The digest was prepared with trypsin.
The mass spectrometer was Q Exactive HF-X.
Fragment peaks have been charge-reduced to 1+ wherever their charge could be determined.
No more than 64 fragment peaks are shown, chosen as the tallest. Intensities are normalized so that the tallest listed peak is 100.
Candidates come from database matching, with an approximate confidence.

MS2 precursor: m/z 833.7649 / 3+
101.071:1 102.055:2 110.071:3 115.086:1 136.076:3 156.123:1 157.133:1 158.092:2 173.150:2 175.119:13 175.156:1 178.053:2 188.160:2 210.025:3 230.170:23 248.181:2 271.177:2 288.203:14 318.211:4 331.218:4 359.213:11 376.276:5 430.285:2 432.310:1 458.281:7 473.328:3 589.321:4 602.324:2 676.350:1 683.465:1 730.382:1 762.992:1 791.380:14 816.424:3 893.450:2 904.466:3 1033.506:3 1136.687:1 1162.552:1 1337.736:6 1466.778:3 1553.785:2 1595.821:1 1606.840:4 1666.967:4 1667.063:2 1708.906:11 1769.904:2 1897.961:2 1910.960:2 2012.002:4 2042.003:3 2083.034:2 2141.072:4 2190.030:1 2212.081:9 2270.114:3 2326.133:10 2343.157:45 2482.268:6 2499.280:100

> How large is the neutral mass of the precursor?
The calculation (m/z − 1.00728) × 3 returns 2498.273 Da.

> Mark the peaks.
y1+: 175.119
y2+: 288.203
y5+: 602.324
y6+: 730.382
y7+: 893.450
y9+: 1337.736
y10+: 1466.778
y11+: 1595.821
y12+: 1708.906
y14+: 1910.960
y15+: 2042.003
y16+: 2141.072
b1+: 359.213
b2+: 458.281
b3+: 589.321
b4+: 676.350
b5+: 791.380
b6+: 904.466
b7+: 1033.506
b8+: 1162.552
b10+: 1606.840
b11+: 1769.904
b12+: 1897.961
b13+: 2012.002
b14+: 2083.034
b15+: 2212.081
y1-NH3+: 158.092
y2-NH3+: 271.177
a1+: 331.218
a2+: 430.285
p+: 2499.280
Imm-Q: 101.071
Imm-E: 102.055
Imm-Y: 136.076
cleaved tag: 230.170

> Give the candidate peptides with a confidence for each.
(tmt)-EVMSDLEESK(tmt)YQNAELR
Conf.: 99%